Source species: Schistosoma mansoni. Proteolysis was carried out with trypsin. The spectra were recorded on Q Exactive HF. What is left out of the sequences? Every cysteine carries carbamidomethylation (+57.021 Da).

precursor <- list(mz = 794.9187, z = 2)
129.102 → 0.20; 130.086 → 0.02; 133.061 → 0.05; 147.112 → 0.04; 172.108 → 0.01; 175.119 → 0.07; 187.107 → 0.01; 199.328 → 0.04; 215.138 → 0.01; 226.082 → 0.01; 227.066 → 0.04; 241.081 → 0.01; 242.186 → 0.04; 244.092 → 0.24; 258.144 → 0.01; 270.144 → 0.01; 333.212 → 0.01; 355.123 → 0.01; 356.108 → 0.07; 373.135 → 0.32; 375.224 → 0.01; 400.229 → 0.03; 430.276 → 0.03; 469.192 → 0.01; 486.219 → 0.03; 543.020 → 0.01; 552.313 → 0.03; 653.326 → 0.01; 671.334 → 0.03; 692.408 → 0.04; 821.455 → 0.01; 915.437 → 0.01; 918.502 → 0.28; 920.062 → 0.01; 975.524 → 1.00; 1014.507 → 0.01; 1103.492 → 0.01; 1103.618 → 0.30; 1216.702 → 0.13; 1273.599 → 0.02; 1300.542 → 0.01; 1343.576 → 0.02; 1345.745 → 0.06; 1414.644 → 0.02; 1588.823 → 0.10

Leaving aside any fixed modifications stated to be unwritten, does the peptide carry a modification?
No reportable modification.

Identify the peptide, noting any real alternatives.
DQELKGPEYVGVVR (almost certain, 99%)

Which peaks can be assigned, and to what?
- 175.119: y1
- 226.082: b2-H2O
- 227.066: b2-NH3
- 242.186: int(LK)
- 244.092: b2
- 355.123: b3-H2O
- 356.108: b3-NH3
- 373.135: b3
- 430.276: y4
- 469.192: b4-NH3
- 486.219: b4
- 552.313: y10^2+
- 653.326: b6-H2O
- 671.334: b6
- 692.408: y6
- 821.455: y7
- 918.502: y8
- 975.524: y9
- 1103.618: y10
- 1216.702: y11
- 1345.745: y12
- 1588.823: p

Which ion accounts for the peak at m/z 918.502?
m/z 918.502, ion y8, the last 8 residues (PEYVGVVR), charge 1+.

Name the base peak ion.
Ion: y9. m/z: 975.524. Corresponds to the last 9 residues (GPEYVGVVR), charge 1+.